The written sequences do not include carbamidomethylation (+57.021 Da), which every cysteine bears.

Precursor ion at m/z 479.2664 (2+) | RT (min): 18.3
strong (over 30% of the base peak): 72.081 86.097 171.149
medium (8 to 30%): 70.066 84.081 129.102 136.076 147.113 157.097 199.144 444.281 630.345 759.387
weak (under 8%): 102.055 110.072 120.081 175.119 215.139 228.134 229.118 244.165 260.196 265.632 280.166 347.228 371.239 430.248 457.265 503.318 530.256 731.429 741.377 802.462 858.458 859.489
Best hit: VVEGEPSLK 99%
Calculated monoisotopic mass: 956.5179 Da
Explained intensity: 83%
Bond coverage: 7 of 8
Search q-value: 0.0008
Precursor neutral mass: 956.518 Da
Peak labels: 72.08 = imm(V) | 171.15 = a2 | 86.10 = imm(L/I) | 129.10 = y1-H2O | 199.14 = b2 | 84.08 = imm(K-NH3) | 759.39 = y7 | 444.28 = y4 | 147.11 = y1 | 70.07 = imm(P) | 630.35 = y6 | 102.06 = imm(E) | 260.20 = y2 | 741.38 = y7-H2O | 229.12 = int(VE) | 858.46 = y8 | 347.23 = y3

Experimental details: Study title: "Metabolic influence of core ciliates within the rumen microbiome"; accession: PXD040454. Organism: Capra hircus. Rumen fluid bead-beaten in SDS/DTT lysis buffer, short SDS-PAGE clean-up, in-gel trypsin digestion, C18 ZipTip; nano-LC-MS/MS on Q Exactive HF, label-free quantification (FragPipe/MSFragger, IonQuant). Recorded for this sample: material: rumen fluid. Cleavage enzyme: trypsin. MS used: Q Exactive HF.